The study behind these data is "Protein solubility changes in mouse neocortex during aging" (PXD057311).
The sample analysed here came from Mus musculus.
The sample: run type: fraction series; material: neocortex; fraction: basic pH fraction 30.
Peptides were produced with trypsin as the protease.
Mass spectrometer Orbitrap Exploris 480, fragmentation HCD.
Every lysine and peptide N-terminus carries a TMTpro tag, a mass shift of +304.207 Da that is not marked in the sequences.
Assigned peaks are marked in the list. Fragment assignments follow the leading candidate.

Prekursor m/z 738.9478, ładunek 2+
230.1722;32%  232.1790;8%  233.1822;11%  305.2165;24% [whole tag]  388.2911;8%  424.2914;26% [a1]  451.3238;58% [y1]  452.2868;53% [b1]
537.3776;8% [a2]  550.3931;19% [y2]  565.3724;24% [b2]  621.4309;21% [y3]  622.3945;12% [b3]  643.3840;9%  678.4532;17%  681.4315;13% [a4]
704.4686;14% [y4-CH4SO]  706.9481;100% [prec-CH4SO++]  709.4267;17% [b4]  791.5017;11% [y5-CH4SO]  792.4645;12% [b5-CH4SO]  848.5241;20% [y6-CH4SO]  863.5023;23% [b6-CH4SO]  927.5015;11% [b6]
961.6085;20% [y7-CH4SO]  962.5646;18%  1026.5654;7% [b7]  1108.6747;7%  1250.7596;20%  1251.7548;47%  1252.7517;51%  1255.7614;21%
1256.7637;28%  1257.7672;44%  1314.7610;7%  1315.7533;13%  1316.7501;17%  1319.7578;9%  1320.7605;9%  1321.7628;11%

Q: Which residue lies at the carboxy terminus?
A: The residue is lysine (K).

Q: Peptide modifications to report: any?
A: Yes, record oxidation on M5.

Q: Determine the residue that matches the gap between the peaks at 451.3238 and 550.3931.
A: The gap amounts to 99.0693; the matching residue is valine (V) at residue mass 99.0684.

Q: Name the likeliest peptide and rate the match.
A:
  FLGSM[Oxidation]AVK	99%

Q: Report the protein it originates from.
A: DCC-interacting protein 13-beta (Appl2, Q8K3G9), residues 496 to 503.

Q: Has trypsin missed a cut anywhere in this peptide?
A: It has none.

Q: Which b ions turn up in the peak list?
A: b1, b2, b3, b4, b6 and b7.